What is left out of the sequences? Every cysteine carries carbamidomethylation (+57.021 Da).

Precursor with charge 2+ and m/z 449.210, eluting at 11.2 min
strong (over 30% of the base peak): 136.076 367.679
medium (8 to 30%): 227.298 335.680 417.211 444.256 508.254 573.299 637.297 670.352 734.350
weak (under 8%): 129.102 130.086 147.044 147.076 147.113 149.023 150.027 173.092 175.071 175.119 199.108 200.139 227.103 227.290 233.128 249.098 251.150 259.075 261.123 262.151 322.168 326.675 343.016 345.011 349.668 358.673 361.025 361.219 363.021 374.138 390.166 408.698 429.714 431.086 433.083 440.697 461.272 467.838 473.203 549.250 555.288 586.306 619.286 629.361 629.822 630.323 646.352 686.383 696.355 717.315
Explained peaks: [(175.119, "y_1 +R"), (262.151, "y_2 +S"), (361.219, "y_3 +V"), (508.254, "y_4 +M(ox)"), (637.297, "y_5 +E"), (734.350, "y_6 +P"), (367.679, "y_6^2"), (261.123, "b_2 +YP"), (390.166, "b_3 +E"), (444.256, "y_4-CH4SO"), (573.299, "y_5-CH4SO"), (619.286, "y_5-H2O"), (670.352, "y_6-CH4SO"), (335.680, "y_6-CH4SO^2"), (358.673, "y_6-H2O^2"), (473.203, "b_4-CH4SO"), (233.128, "a_2"), (417.211, "parent-CH4SO^2"), (440.697, "parent-NH3^2"), (199.108, "PE-CO internal"), (227.103, "PE internal"), (374.138, "PEM(ox) internal"), (136.076, "immonium Y")]
Putative peptide: YPEM(ox)VSR
Probability: 99%
Not ruled out: none in contention
Modifications: oxidation on M4
Chemical formula: C38H60N10O13S
Bonds covered: 6 of 6
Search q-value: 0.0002
Protein: Mast cell carboxypeptidase A (CPA3, P15088)
Further peaks fit a co-eluting peptide: SSDRVDGPASNLK, 3+, precursor 449.23. Ions: y_1 147.113, b_2 175.071, y_4 461.272, y_6 629.361, y_7 686.383, b_7 717.315

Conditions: Biological source: Homo sapiens. Proteolysis: trypsin. Instrument and fragmentation method: Orbitrap Exploris 480, HCD.